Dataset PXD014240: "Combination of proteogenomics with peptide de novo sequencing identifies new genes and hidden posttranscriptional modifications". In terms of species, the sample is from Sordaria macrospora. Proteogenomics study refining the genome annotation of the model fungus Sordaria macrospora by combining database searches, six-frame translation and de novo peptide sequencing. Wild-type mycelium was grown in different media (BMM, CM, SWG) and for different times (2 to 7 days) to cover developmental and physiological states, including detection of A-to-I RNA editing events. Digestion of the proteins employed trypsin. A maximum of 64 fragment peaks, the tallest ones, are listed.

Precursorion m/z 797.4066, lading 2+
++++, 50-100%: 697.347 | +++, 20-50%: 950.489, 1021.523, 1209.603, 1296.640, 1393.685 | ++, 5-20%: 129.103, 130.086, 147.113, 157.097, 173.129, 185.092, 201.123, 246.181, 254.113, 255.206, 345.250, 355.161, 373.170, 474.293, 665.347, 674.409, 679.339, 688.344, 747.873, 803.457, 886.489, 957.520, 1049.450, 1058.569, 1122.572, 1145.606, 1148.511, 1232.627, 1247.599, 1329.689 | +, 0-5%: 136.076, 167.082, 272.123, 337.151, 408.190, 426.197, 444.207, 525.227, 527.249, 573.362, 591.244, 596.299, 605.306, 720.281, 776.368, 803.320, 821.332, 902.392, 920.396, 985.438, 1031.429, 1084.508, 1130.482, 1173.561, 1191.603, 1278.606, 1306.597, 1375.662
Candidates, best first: {"VTPSSTAM(ox)ETVEVVK": 0.99}
Mods: oxidation on M8
Elemental formula: C67H116N16O26S
Monoisotopic mass: 1592.7967 Da
Mass error: +1.2 ppm
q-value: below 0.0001
Species: Sordaria macrospora
Order taken from the database: none
Peaks accounted for: 129.10 y1-H2O+, 130.09 y1-NH3+, 147.11 y1+, 157.10 internal PS-CO, 167.08 internal PS-H2O, 173.13 a2+, 185.09 internal PS, 201.12 b2+, 246.18 y2+, 254.11 internal PSS-H2O, 272.12 internal PSS, 345.25 y3+, 373.17 internal TPSS, 444.21 internal PSSTA, 474.29 y4+, 573.36 y5+, 591.24 internal PSSTAM(ox), 596.30 y11-H2O++, 605.31 y11++, 665.35 y13-CH4SO++, 674.41 y6+, 688.34 y13-H2O++, 697.35 y13++, 747.87 y14++, 803.46 y7+, 886.49 y8-CH4SO+, 902.39 b9-H2O+, 920.40 b9+, 950.49 y8+, 957.52 y9-CH4SO+, 1021.52 y9+, 1058.57 y10-CH4SO+, 1122.57 y10+, 1145.61 y11-CH4SO+, 1191.60 y11-H2O+, 1209.60 y11+, 1296.64 y12+, 1329.69 y13-CH4SO+, 1393.69 y13+